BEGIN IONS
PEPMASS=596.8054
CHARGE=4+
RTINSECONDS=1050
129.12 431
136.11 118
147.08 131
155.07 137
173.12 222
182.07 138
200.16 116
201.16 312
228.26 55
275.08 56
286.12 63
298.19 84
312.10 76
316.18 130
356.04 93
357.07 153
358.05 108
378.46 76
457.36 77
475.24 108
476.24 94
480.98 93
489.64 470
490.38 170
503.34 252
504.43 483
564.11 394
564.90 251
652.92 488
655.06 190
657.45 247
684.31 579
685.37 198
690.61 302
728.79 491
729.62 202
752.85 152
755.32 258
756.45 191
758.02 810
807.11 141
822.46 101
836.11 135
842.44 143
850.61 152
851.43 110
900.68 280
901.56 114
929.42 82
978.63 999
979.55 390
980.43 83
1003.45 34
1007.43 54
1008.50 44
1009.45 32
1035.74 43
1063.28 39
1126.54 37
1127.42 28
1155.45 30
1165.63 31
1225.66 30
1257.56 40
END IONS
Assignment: LSDIGVEDKSSFKPYSKPGSDK 99%
Modified residues: none | Error: +0.7 ppm | Cleavages seen: 9 of 21 | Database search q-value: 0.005 | Source protein: Zinc finger protein 503 (ZNF503, Q96F45) | Protein positions: 164-185 | Measured neutral mass: 2383.192 Da
Peak labels:
978.63: y9 or y18^2
758.02: y21^3
728.79: y20^3
652.92: y18^3
129.12: y1-H2O
201.16: b2
690.61: y19^3
900.68: y16^2
503.34: y5
173.12: a2
752.85: b14^2
836.11: y15^2
147.08: y1
316.18: b3
136.11: Y immonium
298.19: b3-H2O

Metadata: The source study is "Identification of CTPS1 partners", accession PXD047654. The sample material stems from Homo sapiens. Sample conditions: strain: HEK293T; material: cells; extract: GFP-Trap immunoprecipitate, on-bead tryptic digest. Enzymatic digestion was performed using trypsin. Which instrument and fragmentation? Orbitrap Fusion and HCD. Fragment masses are of low resolution, good to about 0.5 m/z.